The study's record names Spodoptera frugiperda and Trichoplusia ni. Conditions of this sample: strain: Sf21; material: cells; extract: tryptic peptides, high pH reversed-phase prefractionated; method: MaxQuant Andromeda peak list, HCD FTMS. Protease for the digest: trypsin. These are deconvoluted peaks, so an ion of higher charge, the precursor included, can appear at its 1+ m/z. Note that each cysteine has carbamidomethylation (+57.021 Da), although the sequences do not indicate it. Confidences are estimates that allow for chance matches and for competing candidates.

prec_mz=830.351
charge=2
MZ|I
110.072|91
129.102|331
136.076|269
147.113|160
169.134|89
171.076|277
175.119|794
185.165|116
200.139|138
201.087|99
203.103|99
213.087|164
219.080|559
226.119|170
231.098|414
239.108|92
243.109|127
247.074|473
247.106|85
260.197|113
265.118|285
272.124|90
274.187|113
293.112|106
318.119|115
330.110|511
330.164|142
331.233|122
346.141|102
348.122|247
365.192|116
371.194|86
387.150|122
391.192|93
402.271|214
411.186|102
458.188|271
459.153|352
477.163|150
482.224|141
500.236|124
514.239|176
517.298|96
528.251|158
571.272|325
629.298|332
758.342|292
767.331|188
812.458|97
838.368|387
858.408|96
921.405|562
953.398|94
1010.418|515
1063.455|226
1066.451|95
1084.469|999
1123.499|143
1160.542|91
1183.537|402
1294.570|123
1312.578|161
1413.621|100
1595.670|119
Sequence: DMTEVYYETHTDR
Match probability: 0.99
Mods: none; Bond coverage: 10 of 12; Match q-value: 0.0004; Precursor neutral mass: 1658.687 Da; Order taken from the database: D1-M2, T11-D12
Labelled peaks: 110.072 = immonium H | 136.076 = immonium Y | 175.119 = y1+ | 203.103 = int. TE-CO | 213.087 = int. TE-H2O | 219.080 = a2+ | 231.098 = int. TE | 247.074 = b2+ | 265.118 = int. YE-CO | 293.112 = int. YE | 330.110 = b3-H2O+ | 330.164 = int. TEV | 348.122 = b3+ | 391.192 = y3+ | 459.153 = b4-H2O+ | 477.163 = b4+ | 528.251 = y4+ | 629.298 = y5+ | 758.342 = y6+ | 921.405 = y7+ | 1066.451 = y8-H2O+ | 1084.469 = y8+ | 1183.537 = y9+ | 1294.570 = y10-H2O+ | 1312.578 = y10+ | 1413.621 = y11+